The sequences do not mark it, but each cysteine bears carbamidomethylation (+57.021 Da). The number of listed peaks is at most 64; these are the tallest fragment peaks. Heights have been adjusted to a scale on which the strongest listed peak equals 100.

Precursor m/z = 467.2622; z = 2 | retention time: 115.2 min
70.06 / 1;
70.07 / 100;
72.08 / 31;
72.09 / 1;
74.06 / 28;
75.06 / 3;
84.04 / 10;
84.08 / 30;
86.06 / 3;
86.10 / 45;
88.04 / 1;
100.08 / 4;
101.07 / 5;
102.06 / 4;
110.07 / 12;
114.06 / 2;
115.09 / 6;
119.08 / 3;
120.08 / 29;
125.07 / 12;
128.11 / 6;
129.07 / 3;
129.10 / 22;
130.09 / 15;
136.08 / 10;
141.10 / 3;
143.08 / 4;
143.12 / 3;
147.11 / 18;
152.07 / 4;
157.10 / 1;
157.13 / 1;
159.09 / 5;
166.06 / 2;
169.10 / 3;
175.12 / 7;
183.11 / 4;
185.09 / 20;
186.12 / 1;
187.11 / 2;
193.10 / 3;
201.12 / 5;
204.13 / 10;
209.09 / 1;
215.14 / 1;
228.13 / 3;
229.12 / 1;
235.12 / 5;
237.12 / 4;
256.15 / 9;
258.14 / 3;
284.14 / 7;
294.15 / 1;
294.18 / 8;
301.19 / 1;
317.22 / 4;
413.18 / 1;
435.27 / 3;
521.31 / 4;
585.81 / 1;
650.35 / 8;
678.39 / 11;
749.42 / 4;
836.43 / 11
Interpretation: [Acetyl]-AAAGSVFLR, probability 70%
Observed mass: 932.510 Da
Fragment annotation: 72.08 -> immonium V | 86.06 -> a1 | 86.10 -> immonium L/I | 114.06 -> b1 | 120.08 -> immonium F | 157.10 -> a2 | 175.12 -> y1 | 185.09 -> b2 | 228.13 -> a3 | 435.27 -> y3 | 678.39 -> y6 | 749.42 -> y7

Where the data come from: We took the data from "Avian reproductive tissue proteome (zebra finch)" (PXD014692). organism=Taeniopygia guttata. Sample details: run type: fraction series; extract: RIPA buffer protein extract, SDS-PAGE in-gel tryptic digest. The protease used was trypsin. Mass spectrometer Q Exactive, fragmentation HCD.